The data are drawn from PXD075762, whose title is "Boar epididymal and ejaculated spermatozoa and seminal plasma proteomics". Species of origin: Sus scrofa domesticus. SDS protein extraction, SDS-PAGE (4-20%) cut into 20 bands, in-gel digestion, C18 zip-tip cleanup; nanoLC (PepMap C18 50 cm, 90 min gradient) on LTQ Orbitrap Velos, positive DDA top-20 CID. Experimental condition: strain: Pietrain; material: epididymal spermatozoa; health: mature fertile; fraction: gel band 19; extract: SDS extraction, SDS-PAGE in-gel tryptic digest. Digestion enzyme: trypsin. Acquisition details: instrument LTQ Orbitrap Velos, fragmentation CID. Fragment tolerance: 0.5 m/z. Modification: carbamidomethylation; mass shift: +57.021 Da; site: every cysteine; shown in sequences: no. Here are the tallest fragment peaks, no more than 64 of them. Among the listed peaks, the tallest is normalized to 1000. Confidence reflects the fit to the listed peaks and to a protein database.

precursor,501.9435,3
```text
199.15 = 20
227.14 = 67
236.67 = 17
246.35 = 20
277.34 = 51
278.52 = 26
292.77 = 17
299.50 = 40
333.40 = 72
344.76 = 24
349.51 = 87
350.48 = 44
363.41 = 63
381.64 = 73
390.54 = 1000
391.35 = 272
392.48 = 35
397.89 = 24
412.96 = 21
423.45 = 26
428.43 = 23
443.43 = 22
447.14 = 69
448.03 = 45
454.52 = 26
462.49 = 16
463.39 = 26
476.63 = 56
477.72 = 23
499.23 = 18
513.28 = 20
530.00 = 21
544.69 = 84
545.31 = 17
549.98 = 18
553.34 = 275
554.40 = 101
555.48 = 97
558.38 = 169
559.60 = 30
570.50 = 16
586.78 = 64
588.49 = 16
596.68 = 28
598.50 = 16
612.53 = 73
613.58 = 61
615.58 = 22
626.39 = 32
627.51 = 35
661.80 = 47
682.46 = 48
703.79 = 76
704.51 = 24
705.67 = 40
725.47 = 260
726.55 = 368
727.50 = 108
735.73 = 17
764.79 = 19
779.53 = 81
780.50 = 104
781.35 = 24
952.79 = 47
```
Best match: VGDKVLLPEYGGTR (0.99)
Precursor error: -0.4 ppm
Bonds covered: 5 of 13
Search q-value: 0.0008
Stretches of unproven order: V1-L6, Y10-G11, G12-R14
Assigned peaks: 333.40 = y3; 363.41 = b7++; 390.54 = y7++ or y4; 476.63 = b9++; 553.34 = y5; 554.40 = y5 isotope; 612.53 = b6; 682.46 = y6; 725.47 = b7; 779.53 = y7